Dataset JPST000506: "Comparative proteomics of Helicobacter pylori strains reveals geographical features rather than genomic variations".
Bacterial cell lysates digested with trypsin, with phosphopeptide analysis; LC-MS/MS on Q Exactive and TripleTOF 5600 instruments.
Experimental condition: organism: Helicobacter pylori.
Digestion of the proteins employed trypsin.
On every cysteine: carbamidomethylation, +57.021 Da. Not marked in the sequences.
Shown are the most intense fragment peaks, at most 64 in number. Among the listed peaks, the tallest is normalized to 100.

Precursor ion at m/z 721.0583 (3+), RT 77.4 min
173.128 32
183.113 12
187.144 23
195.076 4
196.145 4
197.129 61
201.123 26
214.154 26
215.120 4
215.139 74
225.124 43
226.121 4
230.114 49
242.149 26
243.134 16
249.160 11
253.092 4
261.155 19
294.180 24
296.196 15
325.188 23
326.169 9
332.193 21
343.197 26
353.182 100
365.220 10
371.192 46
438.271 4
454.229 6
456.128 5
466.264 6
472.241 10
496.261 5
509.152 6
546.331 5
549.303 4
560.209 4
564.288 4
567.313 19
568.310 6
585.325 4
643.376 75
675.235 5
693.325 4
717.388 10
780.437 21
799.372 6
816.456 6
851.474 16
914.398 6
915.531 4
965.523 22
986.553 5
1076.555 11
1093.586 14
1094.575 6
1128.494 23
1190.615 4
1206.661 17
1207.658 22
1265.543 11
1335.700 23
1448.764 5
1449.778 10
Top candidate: ELQITQIELQNAHPTLANK (99%)
Elemental formula: C94H157N27O31
Theoretical neutral mass: 2160.1539 Da
Mass error: -0.4 ppm
Matched intensity: 64%
Backbone bonds with an ion: 13 of 18
Protein match: Thiaminase II (tenA, A0AAE7P8M3)
Location: 92-110
Neutral mass: 2160.153 Da
Peak assignments:
214.154,int. LQ-CO
215.139,a2
225.124,b2-H2O
230.114,int. TQ
242.149,int. LQ
243.134,b2
261.155,y2
332.193,y3
343.197,a3
353.182,b3-H2O
371.192,b3
466.264,b4-H2O
472.241,int. TQIE
546.331,y5
567.313,b5-H2O
568.310,b5-H2O M+1
585.325,b5
643.376,y6
780.437,y7
851.474,y8
965.523,y9
1076.555,y10-NH3
1093.586,y10
1094.575,y10 M+1
1206.661,y11
1207.658,y11 M+1
1335.700,y12